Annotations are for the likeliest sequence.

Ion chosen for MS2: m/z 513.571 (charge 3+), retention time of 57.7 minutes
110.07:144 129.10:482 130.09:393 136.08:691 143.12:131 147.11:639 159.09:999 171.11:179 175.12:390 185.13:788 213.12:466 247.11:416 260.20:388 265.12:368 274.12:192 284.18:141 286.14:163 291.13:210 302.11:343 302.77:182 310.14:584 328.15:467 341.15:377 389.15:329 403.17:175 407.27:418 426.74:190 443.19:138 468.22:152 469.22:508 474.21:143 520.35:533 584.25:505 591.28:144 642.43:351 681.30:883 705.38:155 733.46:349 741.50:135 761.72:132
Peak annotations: 175.12 -> y1 +R, 469.22 -> y3 +MY, 584.25 -> y4 +D, 681.30 -> y5 +P, 341.15 -> y5²⁺, 274.12 -> b2 +C(cam)L, 403.17 -> b3 +E, 474.21 -> b4 +A, 286.14 -> internal GLD, 136.08 -> immonium Y
Potential peptides: {"C(cam)LEAVGLDPDMYR": 0.99}
Formula: C65H103N17O22S2 | Monoisotopic mass: 1537.6905 Da | Share of listed intensity explained: 28% | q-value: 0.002 | Protein match: Isoform 11e of Myosin heavy chain, muscle (Mhc, P05661-13) | Organism: Drosophila melanogaster | Measured neutral mass: 1537.691 Da | Residues the ladder does not order: C1-L2, V5-D8, M11-Y12

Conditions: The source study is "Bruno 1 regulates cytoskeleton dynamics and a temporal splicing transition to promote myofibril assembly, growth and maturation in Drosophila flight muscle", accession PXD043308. The sample was prepared from Drosophila melanogaster. Sample conditions: material: flight muscle. The proteins had been digested by trypsin. Mass spectrometer Q Exactive HF, fragmentation HCD.